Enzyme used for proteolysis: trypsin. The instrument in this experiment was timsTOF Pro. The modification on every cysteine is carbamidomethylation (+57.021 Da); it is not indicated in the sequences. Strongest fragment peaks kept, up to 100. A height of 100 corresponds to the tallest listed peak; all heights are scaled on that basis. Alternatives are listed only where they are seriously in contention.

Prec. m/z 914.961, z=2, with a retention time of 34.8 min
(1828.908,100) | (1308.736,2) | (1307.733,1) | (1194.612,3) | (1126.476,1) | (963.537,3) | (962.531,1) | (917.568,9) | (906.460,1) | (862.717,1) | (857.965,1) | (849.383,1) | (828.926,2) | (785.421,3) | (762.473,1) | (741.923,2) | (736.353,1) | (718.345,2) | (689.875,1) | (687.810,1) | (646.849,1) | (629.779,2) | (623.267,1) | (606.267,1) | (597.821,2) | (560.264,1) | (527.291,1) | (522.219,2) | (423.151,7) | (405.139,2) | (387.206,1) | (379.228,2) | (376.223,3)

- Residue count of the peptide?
  Its length is 17 residues.

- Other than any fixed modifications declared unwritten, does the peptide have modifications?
  None.

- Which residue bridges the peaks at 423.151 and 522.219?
  The spacing comes out at 99.068. That corresponds to valine (V), residue mass 99.068.

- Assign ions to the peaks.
  405.139 → b4-H2O
423.151 → b4
522.219 → b5
597.821 → y11++
718.345 → b7-H2O
736.353 → b7
785.421 → y14++
828.926 → y15++
849.383 → b8-H2O
906.460 → p-NH3++
962.531 → y9
1126.476 → b11
1194.612 → y11
1828.908 → p

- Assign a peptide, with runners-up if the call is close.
  DGSYVITMSDGSKLTVR
P(correct): 0.99

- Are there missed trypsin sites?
  Cleavage was missed after K13, for a total of 1.